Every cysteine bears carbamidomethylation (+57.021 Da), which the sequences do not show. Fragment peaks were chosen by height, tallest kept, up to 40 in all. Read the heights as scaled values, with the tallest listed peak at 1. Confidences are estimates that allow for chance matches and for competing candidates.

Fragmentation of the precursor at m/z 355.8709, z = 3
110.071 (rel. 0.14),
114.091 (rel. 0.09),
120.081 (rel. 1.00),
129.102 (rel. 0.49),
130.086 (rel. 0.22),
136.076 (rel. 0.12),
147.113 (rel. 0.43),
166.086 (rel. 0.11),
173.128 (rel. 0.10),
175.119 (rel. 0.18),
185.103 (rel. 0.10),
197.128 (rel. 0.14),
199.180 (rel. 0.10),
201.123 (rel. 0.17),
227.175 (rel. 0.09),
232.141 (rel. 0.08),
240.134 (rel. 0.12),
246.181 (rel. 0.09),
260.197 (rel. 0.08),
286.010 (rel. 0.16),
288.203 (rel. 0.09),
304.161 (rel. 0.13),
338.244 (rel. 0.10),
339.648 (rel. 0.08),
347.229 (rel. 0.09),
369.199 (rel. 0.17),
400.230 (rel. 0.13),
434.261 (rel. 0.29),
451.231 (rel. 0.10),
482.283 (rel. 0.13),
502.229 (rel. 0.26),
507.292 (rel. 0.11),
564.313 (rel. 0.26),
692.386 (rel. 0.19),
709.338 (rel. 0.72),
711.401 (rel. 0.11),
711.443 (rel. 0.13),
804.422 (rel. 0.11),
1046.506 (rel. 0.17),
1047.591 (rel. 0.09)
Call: QKFDLSTVK, probability 0.99
PTMs: none
Formula: C48H80N12O15
Mass error: +4.0 ppm
Matched intensity: 40%
Bond coverage: 4 of 8
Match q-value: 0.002
Precursor neutral mass: 1064.591 Da
Stretches of unproven order: Q1-L5
Explained peaks: 120.081 b2-H2O++ | 129.102 y1-H2O | 130.086 y1-NH3 | 147.113 y1 | 240.134 b2-NH3 | 246.181 y2 | 347.229 y3 | 434.261 y4 | 502.229 b4-NH3

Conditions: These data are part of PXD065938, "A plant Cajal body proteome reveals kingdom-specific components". In terms of species, the sample is from Nicotiana benthamiana. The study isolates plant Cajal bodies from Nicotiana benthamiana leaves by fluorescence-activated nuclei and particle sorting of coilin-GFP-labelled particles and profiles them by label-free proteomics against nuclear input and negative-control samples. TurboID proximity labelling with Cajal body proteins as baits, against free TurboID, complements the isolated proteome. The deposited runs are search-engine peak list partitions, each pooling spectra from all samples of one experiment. Conditions of this sample: material: leaf nuclear fractions and isolated Cajal bodies; extract: fluorescence-activated sorted nuclei and particles, crosslink reversed; method: label-free, Orbitrap Exploris 480, top20 HCD; pooled peak list. For digestion, trypsin was used. Peaks come from MaxQuant's processed lists, in which most multiply charged fragments are given as 1+.